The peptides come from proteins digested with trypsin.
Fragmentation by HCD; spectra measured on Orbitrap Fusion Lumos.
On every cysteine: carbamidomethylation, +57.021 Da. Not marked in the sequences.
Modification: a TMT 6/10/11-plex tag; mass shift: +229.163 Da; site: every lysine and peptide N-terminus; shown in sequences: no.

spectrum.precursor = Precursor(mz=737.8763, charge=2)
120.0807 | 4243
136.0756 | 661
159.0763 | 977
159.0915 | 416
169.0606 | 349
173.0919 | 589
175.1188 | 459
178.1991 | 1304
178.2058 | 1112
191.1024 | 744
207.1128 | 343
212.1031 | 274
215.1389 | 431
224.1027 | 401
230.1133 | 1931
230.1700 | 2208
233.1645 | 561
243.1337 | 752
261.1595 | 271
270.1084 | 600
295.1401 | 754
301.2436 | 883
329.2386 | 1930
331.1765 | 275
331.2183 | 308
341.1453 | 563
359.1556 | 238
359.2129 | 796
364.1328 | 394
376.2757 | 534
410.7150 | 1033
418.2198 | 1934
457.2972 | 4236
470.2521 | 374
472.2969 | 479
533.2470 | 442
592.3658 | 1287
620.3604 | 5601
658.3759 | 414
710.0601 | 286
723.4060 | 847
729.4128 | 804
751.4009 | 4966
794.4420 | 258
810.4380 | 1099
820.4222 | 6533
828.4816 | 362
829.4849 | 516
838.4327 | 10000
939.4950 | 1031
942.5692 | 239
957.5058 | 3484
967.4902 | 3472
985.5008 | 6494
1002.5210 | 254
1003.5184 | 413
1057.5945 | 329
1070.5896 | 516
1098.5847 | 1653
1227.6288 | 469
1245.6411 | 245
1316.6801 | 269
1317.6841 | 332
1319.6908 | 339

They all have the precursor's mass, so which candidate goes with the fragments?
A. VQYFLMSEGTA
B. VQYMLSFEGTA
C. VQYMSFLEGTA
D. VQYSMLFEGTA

Option: C; peptide: VQYMSFLEGTA. Series b and y, matched ions: 6 for A, 7 for B, 9 for C and 7 for D.

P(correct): 0.99
Marked peaks:
mz,ion
120.0807,imm F
136.0756,imm Y
159.0763,internal-GT
173.0919,y2-H2O
191.1024,y2
215.1389,internal-LE-CO
230.1133,y3-H2O
230.1700,cleaved tag
233.1645,internal-FL-CO
243.1337,internal-LE
261.1595,internal-FL
301.2436,a1
329.2386,b1
359.1556,y4-H2O
457.2972,b2
592.3658,a3
620.3604,b3
723.4060,a4
751.4009,b4
810.4380,a5
820.4222,b5-H2O
838.4327,b5
957.5058,a6
967.4902,b6-H2O
985.5008,b6
1070.5896,a7
1098.5847,b7
1227.6288,b8